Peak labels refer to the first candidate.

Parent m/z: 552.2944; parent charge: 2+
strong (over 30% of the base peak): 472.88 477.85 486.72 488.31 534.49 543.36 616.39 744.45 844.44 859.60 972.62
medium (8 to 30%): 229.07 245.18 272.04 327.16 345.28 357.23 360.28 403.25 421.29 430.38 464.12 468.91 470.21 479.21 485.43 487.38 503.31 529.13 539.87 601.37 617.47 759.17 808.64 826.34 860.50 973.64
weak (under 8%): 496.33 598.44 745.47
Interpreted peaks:
245.18  y2+
327.16  b3-H2O+
345.28  b3+
360.28  y3+
430.38  b8++
486.72  b9++
488.31  y4+
503.31  b5+
543.36  precursor-H2O++
598.44  b6-H2O+
601.37  y5+
616.39  b6+
617.47  b6+ isotope
744.45  b7+
745.47  b7+ isotope
859.60  b8+
860.50  y8+
972.62  b9+
973.64  b9+ isotope
Candidate: KDTGTIQDLL 0.90
PTMs: none; Molecular formula: C47H82N12O18; Calculated mass: 1102.5870 Da; Share of listed intensity explained: 57%; Cleavages seen: 7 of 9; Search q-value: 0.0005; Protein: Sulfur carrier protein ThiS (thiS, O31617); Position in protein: 13-22; Neutral mass: 1102.574 Da; Stretches of unproven order: K1-D2, G4-T5

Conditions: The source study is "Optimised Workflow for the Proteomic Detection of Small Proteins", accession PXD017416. In terms of species, the sample is from Bacillus subtilis subsp. subtilis str. 168. Sample conditions: strain: 168 trp+; material: cells (intracellular proteins); extract: Arg-C digest; method: LTQ Orbitrap Elite, CID. Fragmentation method: CID. Fragment m/z values are accurate only to about 0.5.